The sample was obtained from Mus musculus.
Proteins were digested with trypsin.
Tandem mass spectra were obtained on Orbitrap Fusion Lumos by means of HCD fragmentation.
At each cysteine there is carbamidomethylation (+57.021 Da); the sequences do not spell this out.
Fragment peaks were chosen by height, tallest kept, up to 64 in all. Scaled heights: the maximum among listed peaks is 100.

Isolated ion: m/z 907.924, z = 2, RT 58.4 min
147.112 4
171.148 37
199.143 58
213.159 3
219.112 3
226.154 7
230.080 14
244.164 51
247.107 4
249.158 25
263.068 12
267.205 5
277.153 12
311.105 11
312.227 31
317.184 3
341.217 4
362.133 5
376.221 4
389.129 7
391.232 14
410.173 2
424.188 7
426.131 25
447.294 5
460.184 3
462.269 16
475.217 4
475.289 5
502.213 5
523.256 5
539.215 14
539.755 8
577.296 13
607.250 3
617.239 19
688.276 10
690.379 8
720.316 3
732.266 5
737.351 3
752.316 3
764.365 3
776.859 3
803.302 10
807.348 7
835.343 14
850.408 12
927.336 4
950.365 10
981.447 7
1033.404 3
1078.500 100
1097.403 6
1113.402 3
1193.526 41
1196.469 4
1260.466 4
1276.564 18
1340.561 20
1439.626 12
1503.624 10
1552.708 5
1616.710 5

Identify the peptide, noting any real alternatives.
VVLYM(ox)DPMCLDAFPK
Est. probability: 0.99
Other candidates: none

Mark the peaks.
ion	m/z
y1	147.112
a2	171.148
b2	199.143
int VL	213.159
int AF	219.112
y2-H2O	226.154
y2	244.164
int LY-CO	249.158
int M(ox)D	263.068
int LY	277.153
int YM(ox)	311.105
b3	312.227
int VLY	376.221
int PMC	389.129
y3	391.232
int LYM(ox)	424.188
int YM(ox)D	426.131
a4	447.294
int CLDA	460.184
y4	462.269
b4	475.289
int PMCL	502.213
int VLYM(ox)	523.256
int LYM(ox)D	539.215
y9++	539.755
y5	577.296
int PMCLD	617.239
int PMCLDA	688.276
y6	690.379
y12-CH4SO++	720.316
b6	737.351
y12++	752.316
y7	850.408
y8	981.447
y9	1078.500
y10	1193.526
y11-CH4SO	1276.564
y11	1340.561
y12-CH4SO	1439.626
y12	1503.624
y13-CH4SO	1552.708
y13	1616.710

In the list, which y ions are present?
y1, y2, y3, y4, y5, y6, y7, y8, y9, y10, y11, y12 and y13.

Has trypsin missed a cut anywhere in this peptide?
Zero missed sites.

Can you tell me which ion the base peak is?
Assignment for m/z 1078.500: y9, i.e. the last 9 residues (PMCLDAFPK), charge 1+.

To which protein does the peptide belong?
Glutathione S-transferase class-mu 26 kDa isozyme (P08515, Schistosoma japonicum), residues 161 to 175.